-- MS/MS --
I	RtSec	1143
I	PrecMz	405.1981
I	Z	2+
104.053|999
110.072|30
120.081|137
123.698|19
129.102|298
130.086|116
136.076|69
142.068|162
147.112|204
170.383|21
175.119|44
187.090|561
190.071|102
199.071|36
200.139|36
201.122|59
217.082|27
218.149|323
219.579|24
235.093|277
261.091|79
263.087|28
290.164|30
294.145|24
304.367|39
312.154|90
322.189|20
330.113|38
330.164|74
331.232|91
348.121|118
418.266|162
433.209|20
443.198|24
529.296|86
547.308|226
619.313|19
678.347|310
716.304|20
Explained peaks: {"y1": 147.112, "y2": 218.149, "y3": 331.232, "y4": 418.266, "y5": 547.308, "y6": 678.347, "b2": 263.087, "y1-H2O": 129.102, "y1-NH3": 130.086, "y2-H2O": 200.139, "y2-NH3": 201.122, "y5-H2O": 529.296, "a2": 235.093, "int(ES-H2O)": 199.071, "int(ES)": 217.082, "int(ME)": 261.091, "int(ESL-H2O)": 312.154, "int(MES-H2O)": 330.113, "int(ESL)": 330.164, "int(MES)": 348.121, "immonium M": 104.053}
Plausible peptides:
  MMESLAK, 99%
Modifications: none
Chemical formula: C33H60N8O11S2
Calculated mass: 808.3823 Da
Mass error: -0.8 ppm
Bond coverage: 6 of 6

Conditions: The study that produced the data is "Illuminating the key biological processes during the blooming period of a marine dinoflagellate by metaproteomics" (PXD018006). The sample material stems from Prorocentrum donghaiense. Conditions of this sample: material: cells (field phytoplankton); setting: coastal sea, dinoflagellate bloom area; extract: tryptic peptides, high-pH reversed-phase fraction. Cleavage enzyme: trypsin. The instrument in this experiment was Q Exactive HF; ions were fragmented by HCD.